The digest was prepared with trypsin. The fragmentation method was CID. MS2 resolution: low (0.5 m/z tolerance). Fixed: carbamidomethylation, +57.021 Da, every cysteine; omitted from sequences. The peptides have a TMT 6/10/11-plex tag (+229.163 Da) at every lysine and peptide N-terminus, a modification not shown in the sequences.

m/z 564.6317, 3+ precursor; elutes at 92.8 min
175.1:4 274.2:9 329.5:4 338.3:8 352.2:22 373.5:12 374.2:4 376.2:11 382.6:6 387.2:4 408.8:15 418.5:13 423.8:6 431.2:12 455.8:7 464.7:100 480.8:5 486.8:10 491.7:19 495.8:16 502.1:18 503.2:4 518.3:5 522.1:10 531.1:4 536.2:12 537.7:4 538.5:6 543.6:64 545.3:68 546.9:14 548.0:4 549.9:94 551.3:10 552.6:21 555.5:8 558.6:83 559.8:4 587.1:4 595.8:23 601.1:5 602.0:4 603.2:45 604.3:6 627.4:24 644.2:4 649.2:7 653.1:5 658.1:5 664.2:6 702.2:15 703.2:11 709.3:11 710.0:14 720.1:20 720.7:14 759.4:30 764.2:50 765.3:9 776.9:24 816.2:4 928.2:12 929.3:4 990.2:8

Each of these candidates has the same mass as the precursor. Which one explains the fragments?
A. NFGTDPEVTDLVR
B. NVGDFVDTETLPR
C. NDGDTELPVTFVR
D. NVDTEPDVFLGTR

Option A: NFGTDPEVTDLVR.

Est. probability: 99%
Marked peaks:
175.1	y1
387.2	y3
502.1	y4
603.2	y5
702.2	y6
352.2	y6 2+
928.2	y8
464.7	y8 2+
522.1	y9 2+
601.1	y11 2+
649.2	b4
764.2	b5
431.2	b6 2+
990.2	b7
495.8	b7 2+
545.3	b8 2+
595.8	b9 2+
653.1	b10 2+
710.0	b11 2+
759.4	b12 2+
531.1	b3-NH3
486.8	b7-H2O 2+
536.2	b8-H2O 2+
644.2	b10-H2O 2+
558.6	precursor-H2O 3+
503.2	y4 M+1
604.3	y5 M+1
765.3	b5 M+1
929.3	y8 M+1